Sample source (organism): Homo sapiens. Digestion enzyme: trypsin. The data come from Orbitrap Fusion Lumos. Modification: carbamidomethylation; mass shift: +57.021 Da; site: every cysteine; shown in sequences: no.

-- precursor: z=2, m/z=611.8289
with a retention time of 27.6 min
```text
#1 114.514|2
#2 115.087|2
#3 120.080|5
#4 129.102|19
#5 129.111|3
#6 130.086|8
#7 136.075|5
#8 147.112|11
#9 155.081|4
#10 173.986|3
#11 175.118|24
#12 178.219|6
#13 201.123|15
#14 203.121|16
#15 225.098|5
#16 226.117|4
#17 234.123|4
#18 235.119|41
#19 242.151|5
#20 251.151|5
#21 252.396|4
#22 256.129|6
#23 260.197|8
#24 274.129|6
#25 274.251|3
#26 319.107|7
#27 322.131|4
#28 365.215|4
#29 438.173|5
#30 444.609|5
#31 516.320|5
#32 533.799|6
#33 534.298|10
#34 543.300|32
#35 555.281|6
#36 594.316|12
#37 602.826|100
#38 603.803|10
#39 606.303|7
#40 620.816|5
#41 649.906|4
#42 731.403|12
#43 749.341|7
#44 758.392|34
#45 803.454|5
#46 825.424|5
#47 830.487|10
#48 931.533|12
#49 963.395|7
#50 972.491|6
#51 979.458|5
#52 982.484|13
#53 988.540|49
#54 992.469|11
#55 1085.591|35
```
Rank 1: HPGTVQSELVR (almost certain, 99%)
Molecular formula: C52H87N17O17 | Monoisotopic mass: 1221.6466 Da | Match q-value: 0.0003 | Source protein: Retinol dehydrogenase 11 (RDH11, Q8TC12) | Position in protein: 231-241 | Organism: Homo sapiens | Neutral mass: 1221.643 Da | Stretches of unproven order: T4-V5, Q6-S7, E8-V10
Annotation:
| m/z | ion |
|---|---|
| 175.118 | y1 |
| 516.320 | y4 |
| 731.403 | y6 |
| 931.533 | y8 |
| 988.540 | y9 |
| 1085.591 | y10 |
| 543.300 | y10 2+ |
| 235.119 | b2 |
| 534.298 | y10-H2O 2+ |
| 274.129 | b3-H2O |
| 602.826 | precursor-H2O 2+ |
| 155.081 | internal PG |
| 201.123 | internal TV |
| 256.129 | internal PGT |